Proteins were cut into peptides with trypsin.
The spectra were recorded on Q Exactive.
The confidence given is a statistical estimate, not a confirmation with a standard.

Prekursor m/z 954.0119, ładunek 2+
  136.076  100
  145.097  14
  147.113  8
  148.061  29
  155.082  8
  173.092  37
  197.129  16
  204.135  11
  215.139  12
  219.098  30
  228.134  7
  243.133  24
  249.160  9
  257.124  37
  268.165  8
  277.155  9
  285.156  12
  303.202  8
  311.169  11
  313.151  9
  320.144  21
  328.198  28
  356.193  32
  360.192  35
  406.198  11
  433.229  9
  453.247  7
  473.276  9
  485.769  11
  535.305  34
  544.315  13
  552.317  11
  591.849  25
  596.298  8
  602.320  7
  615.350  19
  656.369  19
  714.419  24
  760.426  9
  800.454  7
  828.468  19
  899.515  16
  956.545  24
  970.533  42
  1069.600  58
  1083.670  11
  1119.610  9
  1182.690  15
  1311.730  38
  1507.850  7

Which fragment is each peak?
- 148.061: y1
- 219.098: y2
- 320.144: y3
- 433.229: y4
- 596.298: y5
- 228.134: b3
- 285.156: b4
- 356.193: b5
- 453.247: b6
- 552.317: b7
- 828.468: b9
- 970.533: b11
- 1069.600: b12
- 1182.690: b13
- 1311.730: b14
- 328.198: a5
- 145.097: internal TA-CO
- 155.082: internal TA-H2O
- 173.092: internal TA
- 197.129: internal PV
- 215.139: internal LT
- 243.133: internal LE
- 249.160: internal YL-CO
- 257.124: internal GAGA
- 268.165: internal APV
- 277.155: internal YL
- 360.192: internal PVY
- 406.198: internal LEY
- 473.276: internal PVYL
- 544.315: internal PVYLA
- 615.350: internal PVYLAA
- 136.076: imm Y

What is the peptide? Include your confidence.
1. VGAGAPVYLAAVLEYLTAE (0.99)

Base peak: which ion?
m/z 136.076 = imm Y; the immonium ion of tyrosine.